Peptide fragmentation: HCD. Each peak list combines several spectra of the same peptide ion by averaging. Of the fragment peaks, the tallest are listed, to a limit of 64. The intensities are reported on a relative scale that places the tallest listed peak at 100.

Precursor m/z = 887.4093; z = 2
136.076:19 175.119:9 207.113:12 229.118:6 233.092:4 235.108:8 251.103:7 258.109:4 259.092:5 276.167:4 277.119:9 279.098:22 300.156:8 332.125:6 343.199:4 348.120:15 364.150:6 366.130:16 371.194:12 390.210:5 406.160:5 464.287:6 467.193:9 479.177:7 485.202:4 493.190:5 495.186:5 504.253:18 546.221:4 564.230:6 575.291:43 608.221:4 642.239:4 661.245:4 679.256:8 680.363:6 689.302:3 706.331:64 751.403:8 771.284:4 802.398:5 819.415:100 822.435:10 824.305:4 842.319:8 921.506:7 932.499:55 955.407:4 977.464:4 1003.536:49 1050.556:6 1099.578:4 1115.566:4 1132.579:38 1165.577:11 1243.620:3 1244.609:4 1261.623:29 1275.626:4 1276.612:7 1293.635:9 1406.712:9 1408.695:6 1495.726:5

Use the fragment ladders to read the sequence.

A neutral mass of 1772.804 Da follows from the precursor at m/z 887.4093 with charge 2+.

Take water plus a proton (19.018) as the start and read the y series from the C-terminus:
y1 175.119: +156.101 = R
y2 276.167: +101.048 = T
y3 390.210: +114.043 = N
y4 504.253: +114.043 = N
y5 575.291: +71.038 = A
y6 706.331: +131.040 = M
y7 819.415: +113.084 = L/I
y8 932.499: +113.084 = L/I
y9 1003.536: +71.037 = A
y10 1132.579: +129.043 = E
y11 1261.623: +129.044 = E
y12 1408.695: +147.072 = F
y13 1495.726: +87.031 = S
Beyond the last y ion, up to the whole peptide (MH+): 278.09 = a gap (could be D + Y, or M + M(+15.99), in either order)

Start at 1.007 (a proton) and follow the b series from the N-terminus:
b2 279.098: +278.091 = a gap (could be D + Y, or F + M, or M + M(+15.99), in either order)
b3 366.130: +87.032 = S
b5 642.239: +276.109 = a gap (could be E + F, in either order)
b6 771.284: +129.045 = E
b7 842.319: +71.035 = A
b8 955.407: +113.088 = L/I

These steps get as far as [278.091]SFEEALLMANNTR, leaving the gaps open. Each L may be isoleucine.

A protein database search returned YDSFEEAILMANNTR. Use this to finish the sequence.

YD accounts for the 278.091 gap (calc. 278.090).
Peptide mass: 1772.804 Da (calculated).

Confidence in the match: 0.99
Annotation:
  136.076 immonium Y
  175.119 y1
  207.113 internal-SF-28
  235.108 internal-SF
  251.103 a2
  259.092 internal-EE
  276.167 y2
  277.119 internal-FE
  279.098 b2
  348.120 b3-18
  364.150 internal-SFE
  366.130 b3
  390.210 y3
  406.160 internal-FEE
  479.177 internal-DSFE
  493.190 internal-SFEE
  495.186 b4-18
  504.253 y4
  575.291 y5
  642.239 b5
  689.302 y6-17
  706.331 y6
  771.284 b6
  819.415 y7
  824.305 b7-18
  842.319 b7
  932.499 y8
  955.407 b8
  1003.536 y9
  1132.579 y10
  1243.620 y11-18
  1244.609 y11-18 isotope
  1261.623 y11
  1408.695 y12
  1495.726 y13